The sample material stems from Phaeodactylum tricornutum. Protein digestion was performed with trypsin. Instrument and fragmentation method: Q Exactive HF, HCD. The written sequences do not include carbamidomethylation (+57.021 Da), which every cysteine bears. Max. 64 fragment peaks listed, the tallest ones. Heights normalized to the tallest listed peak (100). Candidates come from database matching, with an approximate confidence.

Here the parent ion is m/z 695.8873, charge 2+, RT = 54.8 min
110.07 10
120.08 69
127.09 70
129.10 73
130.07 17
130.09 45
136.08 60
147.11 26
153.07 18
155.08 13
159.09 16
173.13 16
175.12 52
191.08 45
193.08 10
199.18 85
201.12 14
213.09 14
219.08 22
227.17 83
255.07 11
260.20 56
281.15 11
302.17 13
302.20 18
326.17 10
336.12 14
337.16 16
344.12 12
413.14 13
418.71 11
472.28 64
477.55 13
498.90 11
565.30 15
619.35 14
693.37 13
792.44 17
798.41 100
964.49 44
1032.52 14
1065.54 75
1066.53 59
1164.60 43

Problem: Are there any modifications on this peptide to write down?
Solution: Modifications to report: none.

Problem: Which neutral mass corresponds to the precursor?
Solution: It is 1389.760 Da, since (m/z − 1.00728) × 2 gives that value.

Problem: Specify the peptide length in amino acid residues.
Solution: Number of residues: 13.

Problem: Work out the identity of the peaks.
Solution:
175.12: y_1 +R
693.37: y_6
792.44: y_7 +V
964.49: y_9 +GD
1065.54: y_10 +T
1164.60: y_11 +V
227.17: b_2 +IL
199.18: a_2
136.08: Y immonium

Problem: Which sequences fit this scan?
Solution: ILVTGDVQGGYLR 99%

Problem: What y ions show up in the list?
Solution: y1, y6, y7, y9, y10 and y11.

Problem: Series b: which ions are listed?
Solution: b2.